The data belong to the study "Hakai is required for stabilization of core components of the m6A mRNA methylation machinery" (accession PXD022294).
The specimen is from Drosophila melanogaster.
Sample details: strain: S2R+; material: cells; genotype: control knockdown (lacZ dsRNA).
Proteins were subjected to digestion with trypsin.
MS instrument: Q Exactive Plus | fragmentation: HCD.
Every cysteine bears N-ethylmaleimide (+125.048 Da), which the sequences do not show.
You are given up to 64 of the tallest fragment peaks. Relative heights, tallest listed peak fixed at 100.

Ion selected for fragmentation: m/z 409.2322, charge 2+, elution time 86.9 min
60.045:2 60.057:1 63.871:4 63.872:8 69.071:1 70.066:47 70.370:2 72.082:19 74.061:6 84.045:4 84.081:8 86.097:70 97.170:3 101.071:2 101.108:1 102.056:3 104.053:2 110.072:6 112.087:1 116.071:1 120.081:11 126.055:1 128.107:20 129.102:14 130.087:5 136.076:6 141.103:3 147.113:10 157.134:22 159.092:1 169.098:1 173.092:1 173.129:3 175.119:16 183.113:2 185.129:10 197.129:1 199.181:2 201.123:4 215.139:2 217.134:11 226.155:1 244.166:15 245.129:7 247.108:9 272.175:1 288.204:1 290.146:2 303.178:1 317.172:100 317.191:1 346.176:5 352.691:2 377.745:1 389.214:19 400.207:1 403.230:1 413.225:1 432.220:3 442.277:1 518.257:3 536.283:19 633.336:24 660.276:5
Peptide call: LAPFVDR (99%)
PTMs: none | Calculated monoisotopic mass: 816.4494 Da | Precursor error: +0.6 ppm | Explained intensity: 68% | Cleavages seen: 6 of 6 | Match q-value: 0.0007 | Measured neutral mass: 816.450 Da
Fragment annotation:
y1	175.119
y2	290.146
y3	389.214
y4	536.283
y5	633.336
y5^2	317.172
y6^2	352.691
b2	185.129
a2	157.134
AP-CO internal	141.103
AP internal	169.098
PF-CO internal	217.134
PF internal	245.129
immonium P	70.066
immonium V	72.082
immonium L/I	86.097
immonium R-NH3	112.087
immonium F	120.081